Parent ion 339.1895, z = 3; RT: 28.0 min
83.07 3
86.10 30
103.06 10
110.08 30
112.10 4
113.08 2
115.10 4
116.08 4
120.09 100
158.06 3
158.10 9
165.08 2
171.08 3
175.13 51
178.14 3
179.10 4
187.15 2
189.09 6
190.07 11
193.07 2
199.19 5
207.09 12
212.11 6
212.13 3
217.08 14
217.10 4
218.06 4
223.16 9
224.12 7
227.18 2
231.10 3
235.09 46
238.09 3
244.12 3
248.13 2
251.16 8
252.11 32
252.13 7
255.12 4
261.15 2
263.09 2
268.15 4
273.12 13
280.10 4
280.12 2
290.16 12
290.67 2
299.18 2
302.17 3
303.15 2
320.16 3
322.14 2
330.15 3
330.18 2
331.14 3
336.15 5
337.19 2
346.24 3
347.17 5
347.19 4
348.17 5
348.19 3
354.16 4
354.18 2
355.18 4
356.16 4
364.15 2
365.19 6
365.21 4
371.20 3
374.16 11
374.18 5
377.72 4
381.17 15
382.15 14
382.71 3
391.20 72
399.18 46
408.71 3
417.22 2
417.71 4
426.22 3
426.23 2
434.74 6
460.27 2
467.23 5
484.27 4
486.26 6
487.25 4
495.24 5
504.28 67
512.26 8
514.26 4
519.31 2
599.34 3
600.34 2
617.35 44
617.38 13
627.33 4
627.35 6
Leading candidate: FNHIITDR
Confidence: 0.95
Modifications: none; Chemical formula: C45H70N14O13; Theoretical neutral mass: 1014.5247 Da; Error: +21.6 ppm; Intensity explained: 35%; Source protein: 6,7-dimethyl-8-ribityllumazine synthase (ribH, O24854); Precursor neutral mass: 1014.547 Da
Ions assigned: 273.12 is y(2)-NH3, 355.18 is b(6)-NH3²⁺, 365.19 is internal NHI, 374.16 is y(3)-NH3, 381.17 is b(3)-H2O, 382.15 is b(3)-NH3, 391.20 is y(3), 399.18 is b(3), 426.22 is y(7)-NH3²⁺, 434.74 is y(7)²⁺, 484.27 is a(4), 486.26 is y(4)-H2O, 487.25 is y(4)-NH3, 495.24 is b(4)-NH3, 504.28 is y(4), 512.26 is b(4), 599.34 is y(5)-H2O, 600.34 is y(5)-NH3, 617.35 is y(5)

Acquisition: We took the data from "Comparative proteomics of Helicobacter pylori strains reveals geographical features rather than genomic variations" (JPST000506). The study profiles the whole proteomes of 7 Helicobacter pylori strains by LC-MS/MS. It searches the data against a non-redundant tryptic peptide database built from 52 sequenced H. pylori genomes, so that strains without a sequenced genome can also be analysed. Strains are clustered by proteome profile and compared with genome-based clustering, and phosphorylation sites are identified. Experimental condition: organism: Helicobacter pylori. The proteins were cleaved with trypsin.